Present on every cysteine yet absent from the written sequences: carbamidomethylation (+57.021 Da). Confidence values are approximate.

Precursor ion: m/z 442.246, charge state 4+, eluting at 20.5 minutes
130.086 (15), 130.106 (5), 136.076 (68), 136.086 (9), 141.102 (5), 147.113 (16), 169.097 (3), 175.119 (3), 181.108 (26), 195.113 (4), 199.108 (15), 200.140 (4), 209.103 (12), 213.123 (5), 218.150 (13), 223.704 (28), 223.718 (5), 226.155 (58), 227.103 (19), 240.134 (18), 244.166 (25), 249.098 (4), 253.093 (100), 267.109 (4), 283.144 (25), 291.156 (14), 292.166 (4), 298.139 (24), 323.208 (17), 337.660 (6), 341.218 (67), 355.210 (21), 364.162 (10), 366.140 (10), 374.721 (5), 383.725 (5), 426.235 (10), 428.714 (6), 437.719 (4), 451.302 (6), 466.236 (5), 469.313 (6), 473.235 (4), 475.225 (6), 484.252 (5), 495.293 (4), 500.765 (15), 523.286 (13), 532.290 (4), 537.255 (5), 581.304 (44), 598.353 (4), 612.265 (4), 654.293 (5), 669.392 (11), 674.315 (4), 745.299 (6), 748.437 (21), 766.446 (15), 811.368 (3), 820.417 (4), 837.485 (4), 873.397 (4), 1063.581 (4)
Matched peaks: [(147.113, "y1 +K"), (244.166, "y2 +P"), (341.218, "y3 +P"), (469.313, "y4 +K"), (598.353, "y5 +E"), (669.392, "y6 +A"), (766.446, "y7 +P"), (383.725, "y7²⁺"), (837.485, "y8 +A"), (1063.581, "y10 +PE"), (532.290, "y10²⁺"), (253.093, "b2 +HD"), (500.765, "b9²⁺"), (130.086, "y1-NH3"), (226.155, "y2-H2O"), (323.208, "y3-H2O"), (451.302, "y4-H2O"), (748.437, "y7-H2O"), (374.721, "y7-H2O²⁺"), (523.286, "y10-H2O²⁺"), (240.134, "int(APA)"), (298.139, "int(PEA)"), (426.235, "int(KPEA)")]
Peptide call: HDPKPKPEAPAEKPPK
Chance of being right: 99%
Close rivals: n/a
Monoisotopic mass: 1764.9523 Da | Backbone bonds with an ion: 10 of 15 | Source protein: 60S ribosomal protein L6 (KK1_044301, A0A151QWU6) | Protein positions: 48-63 | Residues whose order the peaks leave open: H1-D2, P3-K6, P7-E8

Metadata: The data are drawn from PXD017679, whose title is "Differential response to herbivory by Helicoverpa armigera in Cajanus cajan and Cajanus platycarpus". Sample source (organism): Cajanus cajan. Recorded for this sample: material: leaf. The sample was digested using trypsin. The experiment used Q Exactive HF as its mass spectrometer.